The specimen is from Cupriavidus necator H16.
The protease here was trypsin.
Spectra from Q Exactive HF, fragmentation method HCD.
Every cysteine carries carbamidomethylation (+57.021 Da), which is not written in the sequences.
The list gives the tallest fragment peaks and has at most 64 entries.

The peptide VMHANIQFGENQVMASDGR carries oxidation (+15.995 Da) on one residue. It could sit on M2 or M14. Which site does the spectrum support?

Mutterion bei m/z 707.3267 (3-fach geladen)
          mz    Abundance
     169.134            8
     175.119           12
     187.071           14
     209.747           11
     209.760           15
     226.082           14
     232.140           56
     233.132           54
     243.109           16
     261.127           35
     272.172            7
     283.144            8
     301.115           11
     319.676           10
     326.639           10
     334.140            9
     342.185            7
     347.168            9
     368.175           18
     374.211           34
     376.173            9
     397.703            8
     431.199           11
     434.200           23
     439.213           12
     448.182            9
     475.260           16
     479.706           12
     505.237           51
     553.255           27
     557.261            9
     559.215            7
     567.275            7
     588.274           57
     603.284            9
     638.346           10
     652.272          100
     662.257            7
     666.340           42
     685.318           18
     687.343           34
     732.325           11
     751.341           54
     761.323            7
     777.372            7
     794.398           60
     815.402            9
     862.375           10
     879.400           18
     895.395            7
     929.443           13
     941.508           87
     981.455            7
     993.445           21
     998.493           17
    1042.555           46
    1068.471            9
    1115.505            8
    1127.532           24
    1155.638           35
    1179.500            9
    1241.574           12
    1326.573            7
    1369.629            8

The modification must be on M14, not on M2, to fit y6 at 652.272, y7 at 751.341 and b7 at 794.398. Position of the modification: M14. Written out: VMHANIQFGENQVM(+15.99)ASDGR.

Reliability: confident
Assignments: 652.27 = y6 | 794.40 = b7 | 588.27 = y6-64 | 232.14 = y2 | 751.34 = y7 | 505.24 = y5 | 666.34 = b6 | 687.34 = y7-64 | 553.26 = b5 | 1127.53 = b10 | 434.20 = y4 | 993.45 = y9 | 879.40 = y8 | 368.18 = b3 | 685.32 = b12^2 | 998.49 = b9 | 243.11 = internal NQ | 187.07 = internal GE | 929.44 = y9-64 | 175.12 = y1 | 1241.57 = b11 | 439.21 = b4 | 301.12 = internal GEN | 431.20 = y8-18^2 | 862.38 = y8-17 | 638.35 = a6 | 326.64 = y6^2 | 347.17 = y3 | 448.18 = internal FGEN | 334.14 = internal FGE | 1179.50 = y11 | 376.17 = y7^2 | 815.40 = y8-64 | 1115.51 = y11-64 | 1369.63 = b12 | 397.70 = b7^2 | 777.37 = b7-17 | 981.46 = b9-17 | 1326.57 = y12